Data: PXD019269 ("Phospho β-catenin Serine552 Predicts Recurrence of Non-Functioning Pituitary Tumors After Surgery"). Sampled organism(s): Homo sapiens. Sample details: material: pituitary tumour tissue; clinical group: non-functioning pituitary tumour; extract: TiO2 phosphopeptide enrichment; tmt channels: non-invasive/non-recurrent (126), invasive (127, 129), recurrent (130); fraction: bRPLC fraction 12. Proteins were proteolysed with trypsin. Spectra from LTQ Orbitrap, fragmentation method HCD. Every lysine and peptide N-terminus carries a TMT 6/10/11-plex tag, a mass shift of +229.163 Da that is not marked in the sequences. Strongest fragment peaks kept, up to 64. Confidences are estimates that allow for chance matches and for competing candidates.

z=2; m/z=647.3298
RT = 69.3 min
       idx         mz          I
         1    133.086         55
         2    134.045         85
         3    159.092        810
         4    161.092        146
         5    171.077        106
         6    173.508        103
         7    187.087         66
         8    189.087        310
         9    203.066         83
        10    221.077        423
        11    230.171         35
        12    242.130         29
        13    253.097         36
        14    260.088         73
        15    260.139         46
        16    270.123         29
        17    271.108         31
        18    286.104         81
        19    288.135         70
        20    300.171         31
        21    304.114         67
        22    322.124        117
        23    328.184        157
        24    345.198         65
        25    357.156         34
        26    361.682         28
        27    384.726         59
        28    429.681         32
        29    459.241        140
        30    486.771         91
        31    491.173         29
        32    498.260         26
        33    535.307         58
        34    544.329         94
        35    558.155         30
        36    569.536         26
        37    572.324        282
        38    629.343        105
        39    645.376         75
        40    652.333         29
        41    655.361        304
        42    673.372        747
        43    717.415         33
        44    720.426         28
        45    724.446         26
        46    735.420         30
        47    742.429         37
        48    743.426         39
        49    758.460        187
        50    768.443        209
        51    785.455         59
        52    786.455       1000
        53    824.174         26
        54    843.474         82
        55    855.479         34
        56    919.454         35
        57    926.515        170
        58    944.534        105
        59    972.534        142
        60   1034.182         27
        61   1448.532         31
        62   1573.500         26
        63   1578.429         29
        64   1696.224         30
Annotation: {"y1": 134.045, "y2": 221.077, "y3": 322.124, "b1": 345.198, "b2": 459.241, "b3": 572.324, "b4": 673.372, "b5": 786.455, "b6": 972.534, "y2-18": 203.066, "y3-18": 304.114, "b4-18": 655.361, "b5-18": 768.443, "a3": 544.329, "a4": 645.376, "a5": 758.460, "internal TS-28": 161.092, "internal TS-18": 171.077, "internal TS": 189.087, "internal WT-28": 260.139, "internal WT-18": 270.123, "internal WT": 288.135, "internal LW": 300.171, "imm(W)": 159.092, "whole tag": 230.171}
Sequences that fit:
* DNLTLWTSD, probability 0.99
PTMs: only the fixed ones
Elemental formula: C54[13C]4H89N12[15N]O20
Mass error: -0.1 ppm
Matched intensity: 73%
Bonds covered: 8 of 8
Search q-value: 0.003
Peptide ends: one end was not made by the enzyme
Order not fixed by the main ion series: none